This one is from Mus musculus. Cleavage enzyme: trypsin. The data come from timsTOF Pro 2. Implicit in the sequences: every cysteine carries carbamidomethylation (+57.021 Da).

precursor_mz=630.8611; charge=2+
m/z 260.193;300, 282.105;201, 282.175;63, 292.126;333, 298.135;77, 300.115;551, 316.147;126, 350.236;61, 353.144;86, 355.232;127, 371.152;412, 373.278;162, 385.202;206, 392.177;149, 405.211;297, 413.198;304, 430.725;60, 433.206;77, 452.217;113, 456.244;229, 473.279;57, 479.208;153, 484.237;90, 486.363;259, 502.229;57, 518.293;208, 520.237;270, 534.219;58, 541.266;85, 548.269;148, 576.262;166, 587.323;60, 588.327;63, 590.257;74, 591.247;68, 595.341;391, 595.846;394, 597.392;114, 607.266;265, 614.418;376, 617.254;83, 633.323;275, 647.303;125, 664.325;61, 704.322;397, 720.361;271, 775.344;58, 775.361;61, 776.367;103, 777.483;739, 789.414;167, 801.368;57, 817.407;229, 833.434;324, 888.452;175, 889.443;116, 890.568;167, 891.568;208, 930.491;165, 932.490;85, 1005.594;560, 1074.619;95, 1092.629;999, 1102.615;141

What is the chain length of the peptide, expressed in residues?
11 amino acid residues.

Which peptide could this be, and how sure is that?
- APSDLYQIILK: 99%

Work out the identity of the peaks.
- 260.193: y2
- 316.147: internal SDL
- 353.144: b4-H2O
- 355.232: internal QII
- 371.152: b4
- 373.278: y3
- 392.177: internal DLY
- 405.211: internal LYQ
- 456.244: a5
- 479.208: internal SDLY
- 484.237: b5
- 486.363: y4
- 518.293: internal LYQI
- 520.237: internal DLYQ
- 576.262: internal PSDLY
- 595.341: y10++
- 595.846: y10++ isotope
- 597.392: y5-NH3
- 614.418: y5
- 647.303: b6
- 704.322: internal PSDLYQ
- 775.361: b7
- 777.483: y6
- 888.452: b8
- 890.568: y7
- 1005.594: y8
- 1074.619: y9-H2O
- 1092.629: y9